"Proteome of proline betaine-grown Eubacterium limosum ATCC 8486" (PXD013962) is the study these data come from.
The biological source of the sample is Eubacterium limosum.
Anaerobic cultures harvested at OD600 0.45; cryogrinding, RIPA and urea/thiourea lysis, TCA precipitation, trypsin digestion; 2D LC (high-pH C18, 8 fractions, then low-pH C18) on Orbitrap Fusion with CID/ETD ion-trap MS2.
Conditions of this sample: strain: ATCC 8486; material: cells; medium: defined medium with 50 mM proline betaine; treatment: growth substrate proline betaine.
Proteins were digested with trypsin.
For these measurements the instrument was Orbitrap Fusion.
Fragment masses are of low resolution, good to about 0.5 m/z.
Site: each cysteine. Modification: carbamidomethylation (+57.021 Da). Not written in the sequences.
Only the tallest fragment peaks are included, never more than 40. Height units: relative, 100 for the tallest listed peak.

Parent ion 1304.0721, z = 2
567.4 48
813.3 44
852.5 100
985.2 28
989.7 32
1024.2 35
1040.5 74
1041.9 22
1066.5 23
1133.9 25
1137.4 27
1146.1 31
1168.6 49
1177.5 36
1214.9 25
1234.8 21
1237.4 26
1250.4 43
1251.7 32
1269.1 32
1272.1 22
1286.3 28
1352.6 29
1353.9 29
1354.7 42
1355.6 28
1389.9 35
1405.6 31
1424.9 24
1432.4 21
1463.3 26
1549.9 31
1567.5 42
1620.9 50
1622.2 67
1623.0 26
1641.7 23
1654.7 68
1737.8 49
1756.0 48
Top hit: M[Oxidation]MIANATGCSSIWGASTPSTPYCK 60%; alternatively MM[Oxidation]IANATGCSSIWGASTPSTPYCK 30%
Measured neutral mass: 2606.130 Da
Ions assigned, assuming the first: y(7) (852.5); y(9) (1040.5); b(16) (1654.7); y(11) (1168.6); y(4) (567.4); b(17) (1756.0); y(12) (1354.7); y(12) isotope (1355.6); y(15) (1641.7)